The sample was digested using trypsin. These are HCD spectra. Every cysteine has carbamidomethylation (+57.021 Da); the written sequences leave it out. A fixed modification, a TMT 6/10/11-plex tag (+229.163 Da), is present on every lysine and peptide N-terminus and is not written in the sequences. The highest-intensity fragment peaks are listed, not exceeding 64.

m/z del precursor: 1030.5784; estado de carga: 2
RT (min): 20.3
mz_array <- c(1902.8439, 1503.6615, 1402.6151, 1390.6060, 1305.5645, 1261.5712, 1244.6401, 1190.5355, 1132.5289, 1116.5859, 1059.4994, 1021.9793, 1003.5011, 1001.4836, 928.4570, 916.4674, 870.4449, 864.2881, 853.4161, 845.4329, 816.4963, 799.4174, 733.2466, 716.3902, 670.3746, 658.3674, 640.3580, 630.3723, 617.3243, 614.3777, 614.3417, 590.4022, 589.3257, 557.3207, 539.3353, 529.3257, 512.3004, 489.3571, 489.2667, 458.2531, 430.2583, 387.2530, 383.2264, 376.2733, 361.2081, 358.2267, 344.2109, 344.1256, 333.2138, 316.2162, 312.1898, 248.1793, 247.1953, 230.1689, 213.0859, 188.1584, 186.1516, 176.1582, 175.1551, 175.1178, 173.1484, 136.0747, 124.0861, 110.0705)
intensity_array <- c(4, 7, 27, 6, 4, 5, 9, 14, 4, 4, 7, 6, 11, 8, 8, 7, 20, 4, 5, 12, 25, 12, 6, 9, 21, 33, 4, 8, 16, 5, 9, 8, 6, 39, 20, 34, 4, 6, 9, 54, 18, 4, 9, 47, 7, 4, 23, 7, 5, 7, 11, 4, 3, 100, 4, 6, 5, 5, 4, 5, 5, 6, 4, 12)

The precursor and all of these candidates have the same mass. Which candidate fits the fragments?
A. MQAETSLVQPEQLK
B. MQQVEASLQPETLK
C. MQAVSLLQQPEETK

B.

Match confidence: 90%
Interpreted peaks:
whole tag 230.1689
y1 376.2733
y7++ 529.3257
y5 816.4963
b3 617.3243
b5 845.4329
b7 1003.5011
b2 489.2667
b4 716.3902
b9 1244.6401
y3 590.4022
b6 916.4674
b1 361.2081
a3 589.3257
y2 489.3571
a1 333.2138
b8 1116.5859